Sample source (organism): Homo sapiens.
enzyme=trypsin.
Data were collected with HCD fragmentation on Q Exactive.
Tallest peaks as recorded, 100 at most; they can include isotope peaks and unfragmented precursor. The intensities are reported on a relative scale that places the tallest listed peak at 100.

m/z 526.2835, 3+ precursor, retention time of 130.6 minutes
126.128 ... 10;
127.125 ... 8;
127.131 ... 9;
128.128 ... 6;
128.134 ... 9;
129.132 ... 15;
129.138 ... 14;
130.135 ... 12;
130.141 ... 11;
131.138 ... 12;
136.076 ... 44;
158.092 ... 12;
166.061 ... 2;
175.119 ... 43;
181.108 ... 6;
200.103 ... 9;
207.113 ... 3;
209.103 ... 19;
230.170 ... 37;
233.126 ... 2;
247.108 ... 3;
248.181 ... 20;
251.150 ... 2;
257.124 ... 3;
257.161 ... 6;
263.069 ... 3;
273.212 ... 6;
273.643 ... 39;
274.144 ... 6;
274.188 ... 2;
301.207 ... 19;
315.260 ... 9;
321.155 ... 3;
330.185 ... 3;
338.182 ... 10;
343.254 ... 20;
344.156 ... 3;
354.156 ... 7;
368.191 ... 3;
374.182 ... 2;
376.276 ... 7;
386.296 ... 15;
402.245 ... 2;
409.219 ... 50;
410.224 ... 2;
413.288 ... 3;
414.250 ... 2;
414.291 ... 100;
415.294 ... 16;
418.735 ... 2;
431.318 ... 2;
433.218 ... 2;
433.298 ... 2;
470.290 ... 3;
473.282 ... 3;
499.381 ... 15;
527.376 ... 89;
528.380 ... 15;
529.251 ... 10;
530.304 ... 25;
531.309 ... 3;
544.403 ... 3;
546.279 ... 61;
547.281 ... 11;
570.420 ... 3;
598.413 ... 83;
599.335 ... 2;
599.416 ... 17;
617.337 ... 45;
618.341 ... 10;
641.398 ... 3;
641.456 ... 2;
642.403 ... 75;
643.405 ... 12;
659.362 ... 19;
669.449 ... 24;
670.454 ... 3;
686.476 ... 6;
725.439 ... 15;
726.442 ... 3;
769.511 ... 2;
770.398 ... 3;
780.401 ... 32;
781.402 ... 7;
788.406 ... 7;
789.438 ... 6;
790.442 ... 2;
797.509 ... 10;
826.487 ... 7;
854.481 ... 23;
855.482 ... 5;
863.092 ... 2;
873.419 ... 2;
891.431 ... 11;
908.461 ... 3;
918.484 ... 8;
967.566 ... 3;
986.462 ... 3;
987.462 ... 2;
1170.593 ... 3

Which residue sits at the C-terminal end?
Arginine [R].

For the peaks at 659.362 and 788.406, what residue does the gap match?
Taking the difference yields 129.044, in agreement with glutamate (E), residue mass 129.043.

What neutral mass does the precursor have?
1575.829 Da. Working: subtract the proton mass 1.00728 from the m/z, then multiply by 3.

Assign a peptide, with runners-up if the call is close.
(tmt)-LALDM(ox)EIHAYR
Assignment confidence: almost certain

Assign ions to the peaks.
414.291 b2
642.403 b4
546.279 y4
409.219 y3
136.076 imm. Y
175.119 y1
273.643 y4++
230.170 cleaved tag
854.481 b6-CH4SO
343.254 b1
659.362 y5
209.103 internal-HA
415.294 b2 isotope
386.296 a2
725.439 b5-CH4SO
129.132 reporter
499.381 a3
129.138 reporter
131.138 reporter
643.405 b4 isotope
158.092 y1-NH3
130.135 reporter
547.281 y4 isotope
130.141 reporter
126.128 reporter
338.182 y2
529.251 y4-NH3
315.260 a1
128.134 reporter
127.131 reporter
918.484 b6
127.125 reporter
788.406 y6
128.128 reporter
181.108 internal-HA-CO
274.144 y4++ isotope
789.438 b5
855.482 b6-CH4SO isotope
967.566 b7-CH4SO
770.398 y6-H2O
263.069 internal-DM(ox)
321.155 y2-NH3
726.442 b5-CH4SO isotope
986.462 y8-CH4SO
1170.593 y10-CH4SO
330.185 y5++
251.150 internal-IH
987.462 y8-CH4SO isotope
410.224 y3 isotope
790.442 b5 isotope
Probably mixed in: (tmt)-ALIAAQYSGAQVR (3+), giving y2 274.188, y3 402.245, y4 473.282, b3 527.376, y5 530.304, b4 598.413, y6 617.337, b5 669.449, y7 780.401, b6 797.509, y8 908.461